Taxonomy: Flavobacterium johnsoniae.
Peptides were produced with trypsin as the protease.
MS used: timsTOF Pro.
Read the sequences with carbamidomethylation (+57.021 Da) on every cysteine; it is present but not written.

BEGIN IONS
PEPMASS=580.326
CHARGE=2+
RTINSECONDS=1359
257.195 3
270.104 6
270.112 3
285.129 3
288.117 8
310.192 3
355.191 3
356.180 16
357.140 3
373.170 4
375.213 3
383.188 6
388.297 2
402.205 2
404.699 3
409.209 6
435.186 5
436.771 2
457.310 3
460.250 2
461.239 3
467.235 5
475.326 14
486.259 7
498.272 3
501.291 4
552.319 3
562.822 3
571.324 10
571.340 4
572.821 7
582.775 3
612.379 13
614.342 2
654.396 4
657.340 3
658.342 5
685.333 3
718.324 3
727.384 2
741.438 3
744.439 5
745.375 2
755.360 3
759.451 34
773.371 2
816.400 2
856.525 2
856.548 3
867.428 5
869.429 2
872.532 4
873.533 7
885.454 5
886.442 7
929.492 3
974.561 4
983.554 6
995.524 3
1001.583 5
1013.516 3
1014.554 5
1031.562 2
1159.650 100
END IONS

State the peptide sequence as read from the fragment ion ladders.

A neutral mass of 1158.637 Da follows from the precursor at m/z 580.326 with charge 2+.

y series from the C-terminal end, starting value H2O + H+ (19.018):
y(n) 388.297: +369.279 = an unassigned stretch
y(n) 475.326: +87.029 = S
y(n) 612.379: +137.053 = H
y(n) 759.451: +147.072 = F
y(n) 872.532: +113.081 = L/I
y(n) 1001.583: +129.051 = E
Subtracting the last y ion from MH+: 158.06 = possibly A + S, or G + T (order not shown)

Starting from a proton (1.007), the b series reads from the N-terminus:
b(n) 288.117: +287.110 = possibly T + W (order not shown)
b(n) 685.333: +397.216 = an unassigned stretch
b(n) 885.454: +200.121 = possibly L/I + S, or T + V (order not shown)
MH+ less water exceeds the last b ion by 256.18, corresponding to perhaps K + K

Between the cleavages of b 885.454 and y 388.297, by the precursor mass: 113.10 = L/I

Result: [158.06 Da]ELFHSL[256.18 Da], incomplete where a mass is shown. Mass does not tell L from I, so L stands for either.

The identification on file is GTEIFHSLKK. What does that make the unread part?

- GT: calculated 158.069, observed 158.06
- KK: calculated 256.190, observed 256.18
The whole peptide comes to 1158.640 Da, against 1158.637 measured.

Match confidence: near certain
Peaks accounted for:
257.195,y2-H2O
270.112,b3-H2O
288.117,b3
383.188,b4-H2O
388.297,y3
436.771,y7^2
457.310,y4-H2O
475.326,y4
498.272,b9-H2O^2
501.291,y8^2
571.324,p-H2O^2
612.379,y5
657.340,a6
685.333,b6
741.438,y6-H2O
759.451,y6
867.428,b8-H2O
872.532,y7
885.454,b8
983.554,y8-H2O
995.524,b9-H2O
1001.583,y8
1159.650,p